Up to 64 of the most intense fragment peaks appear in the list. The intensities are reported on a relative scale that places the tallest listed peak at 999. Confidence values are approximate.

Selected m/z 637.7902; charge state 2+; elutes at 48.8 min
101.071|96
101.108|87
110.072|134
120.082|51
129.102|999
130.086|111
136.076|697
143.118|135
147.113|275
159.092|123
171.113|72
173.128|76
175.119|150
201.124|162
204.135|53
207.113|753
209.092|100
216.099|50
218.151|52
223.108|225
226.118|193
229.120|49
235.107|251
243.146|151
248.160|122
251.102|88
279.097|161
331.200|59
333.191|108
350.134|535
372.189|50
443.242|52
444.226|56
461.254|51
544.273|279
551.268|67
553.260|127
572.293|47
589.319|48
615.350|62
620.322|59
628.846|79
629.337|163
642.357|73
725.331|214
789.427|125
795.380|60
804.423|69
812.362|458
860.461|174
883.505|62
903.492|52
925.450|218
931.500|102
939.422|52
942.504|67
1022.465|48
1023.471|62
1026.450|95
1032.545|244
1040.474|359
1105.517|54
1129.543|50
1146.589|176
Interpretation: AYDLSSSTSDTK
Reliability: 0.99
Error: -1.2 ppm; Intensity explained: 57%; Backbone bonds with an ion: 7 of 11; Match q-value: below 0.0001; Neutral mass: 1273.566 Da; Residues whose order the peaks leave open: A1-Y2, T8-D10
Fragment assignments: 101.11 K immonium; 129.10 y1-H2O; 130.09 y1-NH3; 136.08 Y immonium; 147.11 y1; 173.13 int LS-CO; 201.12 int LS; 207.11 a2; 229.12 int DL; 235.11 b2; 248.16 y2; 251.10 int YD-CO; 279.10 int YD; 350.13 b3; 551.27 y5; 725.33 y7; 812.36 y8; 925.45 y9; 1022.47 y10-H2O; 1040.47 y10

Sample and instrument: Organisms in this study: Homo sapiens and Mus musculus. Protein cleavage by trypsin. The experiment used Q Exactive as its mass spectrometer.